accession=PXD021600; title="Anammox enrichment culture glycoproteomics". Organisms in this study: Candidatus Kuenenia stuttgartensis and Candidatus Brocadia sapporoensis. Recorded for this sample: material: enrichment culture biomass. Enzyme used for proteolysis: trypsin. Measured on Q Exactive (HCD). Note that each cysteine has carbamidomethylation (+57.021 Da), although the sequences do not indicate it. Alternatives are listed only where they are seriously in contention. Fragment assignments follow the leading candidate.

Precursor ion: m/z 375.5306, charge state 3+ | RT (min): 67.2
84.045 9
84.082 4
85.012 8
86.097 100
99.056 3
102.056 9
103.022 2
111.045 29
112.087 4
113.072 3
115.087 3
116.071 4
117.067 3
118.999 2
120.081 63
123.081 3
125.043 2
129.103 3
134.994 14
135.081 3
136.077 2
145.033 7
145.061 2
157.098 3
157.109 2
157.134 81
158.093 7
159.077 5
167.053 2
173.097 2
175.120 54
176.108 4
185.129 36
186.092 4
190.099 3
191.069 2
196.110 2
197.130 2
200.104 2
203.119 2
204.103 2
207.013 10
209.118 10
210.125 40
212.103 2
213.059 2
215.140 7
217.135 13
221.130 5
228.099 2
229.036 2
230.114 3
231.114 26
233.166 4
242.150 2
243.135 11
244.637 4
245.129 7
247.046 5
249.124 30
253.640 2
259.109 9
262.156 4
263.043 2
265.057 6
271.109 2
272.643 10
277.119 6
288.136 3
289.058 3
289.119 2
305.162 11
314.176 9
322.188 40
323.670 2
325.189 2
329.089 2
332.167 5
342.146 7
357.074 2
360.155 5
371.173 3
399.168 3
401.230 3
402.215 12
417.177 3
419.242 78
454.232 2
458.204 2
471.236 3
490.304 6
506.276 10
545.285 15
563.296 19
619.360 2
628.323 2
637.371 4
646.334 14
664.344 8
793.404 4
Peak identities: y1 = 175.120; y2 = 322.188; y3 = 419.242; y3++ = 210.125; y4 = 506.276; y4++ = 253.640; y5 = 563.296; y6 = 664.344; b2 = 185.129; b3 = 314.176; y1-H2O = 157.109; y1-NH3 = 158.093; y2-NH3 = 305.162; y3-H2O = 401.230; y3-NH3 = 402.215; y4-H2O++ = 244.637; y4-NH3++ = 245.129; y5-H2O = 545.285; y6-H2O = 646.334; y6-H2O++ = 323.670; y7-H2O = 793.404; a2 = 157.134; internal GS-CO = 117.067; internal GS = 145.061; internal TG = 159.077; internal LE-CO = 215.140; internal FT-CO = 221.130; internal FT-H2O = 231.114; internal LE = 243.135; internal FT = 249.124; internal EF-H2O = 259.109; internal EF = 277.119; immonium E-H2O = 84.045; immonium L/I = 86.097; immonium E = 102.056; immonium R-NH3 = 112.087; immonium F = 120.081
Peptide: ALEFTGSPFR (99%)
Mods: none
Monoisotopic mass: 1123.5662 Da
Backbone bonds with an ion: 8 of 9
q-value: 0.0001
Neutral mass: 1123.570 Da